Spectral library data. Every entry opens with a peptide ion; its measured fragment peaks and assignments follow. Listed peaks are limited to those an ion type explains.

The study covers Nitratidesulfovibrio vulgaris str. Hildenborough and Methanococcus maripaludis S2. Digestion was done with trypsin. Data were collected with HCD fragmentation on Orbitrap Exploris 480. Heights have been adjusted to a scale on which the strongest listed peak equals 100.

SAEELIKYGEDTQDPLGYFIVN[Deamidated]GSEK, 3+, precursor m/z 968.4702
* 120.081,28.2 = immonium F
* 129.103,83.0 = y1-H2O
* 131.082,18.0 = a2
* 136.076,44.2 = immonium Y
* 147.113,19.7 = y1
* 159.076,22.2 = b2
* 183.150,26.8 = int(PL-CO)
* 211.144,18.7 = int(PL)
* 268.166,19.4 = int(PLG)
* 288.120,22.6 = b3
* 417.164,30.8 = b4
* 420.211,33.4 = y4
* 512.237,16.3 = b5-H2O
* 530.248,60.2 = b5
* 535.234,29.3 = y5
* 634.305,40.2 = y6
* 643.329,26.4 = b6
* 662.845,39.3 = y12²⁺
* 747.389,42.5 = y7
* 894.466,72.5 = y8
* 934.497,29.7 = b8
* 1057.523,39.3 = y9
* 1114.547,100.0 = y10
* 1227.627,25.4 = y11
* 1235.594,15.4 = b11
* 1324.680,66.3 = y12
* 1439.713,25.9 = y13
* 1579.740,30.1 = b14
Match confidence: confident, 99%

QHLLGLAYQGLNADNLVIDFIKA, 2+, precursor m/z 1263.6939
* 218.150,37.0 = y2
* 248.114,12.6 = b2-H2O
* 249.098,30.2 = b2-NH3
* 266.125,36.8 = b2
* 331.233,10.1 = y3
* 361.199,8.4 = b3-H2O
* 362.183,32.2 = b3-NH3
* 376.187,11.7 = int(IDF)
* 379.210,55.7 = b3
* 474.283,8.7 = b4-H2O
* 475.266,19.1 = b4-NH3
* 478.303,19.3 = y4
* 492.295,14.0 = b4
* 532.289,33.2 = b5-NH3
* 549.316,15.7 = b5
* 593.331,25.8 = y5
* 634.404,7.9 = a6
* 644.394,7.8 = b6-H2O
* 645.375,22.5 = b6-NH3
* 662.400,33.6 = b6
* 706.417,28.6 = y6
* 715.428,7.6 = b7-H2O
* 716.412,27.2 = b7-NH3
* 733.438,30.9 = b7
* 804.911,9.3 = b15²⁺
* 805.477,14.2 = y7
* 852.944,23.6 = b16-NH3²⁺
* 861.457,17.9 = b16²⁺
* 879.480,10.3 = b8-NH3
* 896.503,19.7 = b8
* 902.482,10.3 = b17-NH3²⁺
* 910.997,6.7 = b17²⁺
* 1007.533,17.7 = b9-NH3
* 1016.040,7.6 = b19-H2O²⁺
* 1016.537,12.5 = b19-NH3²⁺
* 1024.563,12.4 = b9
* 1025.045,6.7 = b19²⁺
* 1032.615,15.4 = y9
* 1147.638,8.4 = y10
* 1194.667,8.0 = b11
* 1218.679,7.4 = y11
* 1254.691,33.1 = p-H2O²⁺
* 1255.189,100.0 = p-NH3²⁺
* 1332.719,11.7 = y12
* 1502.826,22.5 = y14
* 1613.860,6.7 = y15-NH3
* 1630.883,8.7 = y15
* 1793.957,12.7 = y16
* 1794.956,16.7 = y16 M+1
* 1864.972,10.1 = y17
* 1865.982,13.3 = y17 M+1
* 2035.083,7.7 = y19
* 2036.100,11.0 = y19 M+1
Match confidence: confident, 99%

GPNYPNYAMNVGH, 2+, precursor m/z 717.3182
* 110.071,17.4 = immonium H
* 127.087,15.6 = a2
* 136.076,11.7 = immonium Y
* 155.082,13.0 = b2
* 156.077,23.9 = y1
* 213.099,21.1 = y2
* 241.130,5.7 = a3
* 269.125,40.6 = b3
* 312.167,6.4 = y3
* 375.168,10.1 = int(PNY)
* 404.194,56.8 = a4
* 415.163,8.0 = b4-NH3
* 426.209,14.3 = y4
* 432.189,15.7 = b4
* 446.205,8.0 = int(PNYA)
* 501.727,12.0 = y9²⁺
* 557.252,13.7 = y5
* 628.287,17.0 = y6
* 691.284,11.6 = int(PNYAMN)
* 905.394,11.6 = y8
* 1002.448,100.0 = y9
* 1165.517,10.0 = y10
Match confidence: confident, 99%